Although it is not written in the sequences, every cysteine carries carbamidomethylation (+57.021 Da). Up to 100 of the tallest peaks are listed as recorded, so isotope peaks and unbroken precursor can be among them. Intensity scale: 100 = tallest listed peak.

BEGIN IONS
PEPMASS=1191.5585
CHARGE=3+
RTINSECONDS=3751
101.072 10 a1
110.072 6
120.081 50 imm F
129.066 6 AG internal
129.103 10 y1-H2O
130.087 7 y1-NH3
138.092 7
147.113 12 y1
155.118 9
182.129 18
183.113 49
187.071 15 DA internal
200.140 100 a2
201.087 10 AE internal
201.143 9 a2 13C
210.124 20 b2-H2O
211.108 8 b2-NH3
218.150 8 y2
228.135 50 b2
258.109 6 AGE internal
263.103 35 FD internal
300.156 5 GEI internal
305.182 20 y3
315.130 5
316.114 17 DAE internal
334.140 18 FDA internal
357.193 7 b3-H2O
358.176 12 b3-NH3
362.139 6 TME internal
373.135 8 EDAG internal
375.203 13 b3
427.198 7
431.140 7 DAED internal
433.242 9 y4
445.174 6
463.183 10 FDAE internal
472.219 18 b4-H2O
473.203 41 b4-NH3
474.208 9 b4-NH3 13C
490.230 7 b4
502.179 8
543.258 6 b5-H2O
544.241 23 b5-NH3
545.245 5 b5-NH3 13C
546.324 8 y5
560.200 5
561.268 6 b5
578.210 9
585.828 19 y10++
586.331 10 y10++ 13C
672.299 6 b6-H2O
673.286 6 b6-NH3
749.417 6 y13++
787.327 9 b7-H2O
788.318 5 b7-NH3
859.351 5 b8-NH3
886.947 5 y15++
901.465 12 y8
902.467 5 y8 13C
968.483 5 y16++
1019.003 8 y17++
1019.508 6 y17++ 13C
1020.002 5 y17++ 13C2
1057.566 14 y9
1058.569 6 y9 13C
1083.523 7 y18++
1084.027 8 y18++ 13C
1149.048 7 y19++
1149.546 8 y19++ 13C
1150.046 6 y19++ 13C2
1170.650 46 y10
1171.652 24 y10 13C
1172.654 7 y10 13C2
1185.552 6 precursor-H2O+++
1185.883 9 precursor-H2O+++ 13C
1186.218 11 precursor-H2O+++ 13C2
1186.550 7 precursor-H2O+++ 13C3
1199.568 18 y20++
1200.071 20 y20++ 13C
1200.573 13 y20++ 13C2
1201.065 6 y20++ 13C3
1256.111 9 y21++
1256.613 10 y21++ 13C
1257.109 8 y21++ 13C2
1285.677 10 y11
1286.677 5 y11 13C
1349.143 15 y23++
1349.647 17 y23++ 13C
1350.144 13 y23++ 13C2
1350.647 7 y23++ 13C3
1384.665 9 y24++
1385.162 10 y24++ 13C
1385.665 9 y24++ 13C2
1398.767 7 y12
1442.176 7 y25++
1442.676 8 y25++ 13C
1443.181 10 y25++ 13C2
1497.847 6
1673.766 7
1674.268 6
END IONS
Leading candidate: QVFDAEDAGEITMETYCDVLDIRPEELQSAK
Confidence: very strong
Other contenders: none found
PTMs: only the fixed ones
Elemental formula: C152H238N38O57S2
Monoisotopic mass: 3571.6334 Da
Precursor mass error: +5.7 ppm
Intensity explained: 88%
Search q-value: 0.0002
Residues the ladder does not order: Q1-V2, G9-E10, C17-D18, P24-E26

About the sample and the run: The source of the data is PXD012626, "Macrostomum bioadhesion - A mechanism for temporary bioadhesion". Sampled organism(s): Macrostomum lignano. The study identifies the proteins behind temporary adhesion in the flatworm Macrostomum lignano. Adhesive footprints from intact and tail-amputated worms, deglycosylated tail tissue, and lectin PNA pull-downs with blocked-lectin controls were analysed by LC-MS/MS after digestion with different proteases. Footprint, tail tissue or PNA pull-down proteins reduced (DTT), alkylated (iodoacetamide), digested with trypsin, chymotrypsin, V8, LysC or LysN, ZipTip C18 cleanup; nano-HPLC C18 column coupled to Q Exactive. The sample: strain: DV1; material: tail tissue; extract: deglycosylated. Peptides were generated by digestion with trypsin. MS2 spectra: HCD, acquired on Q Exactive.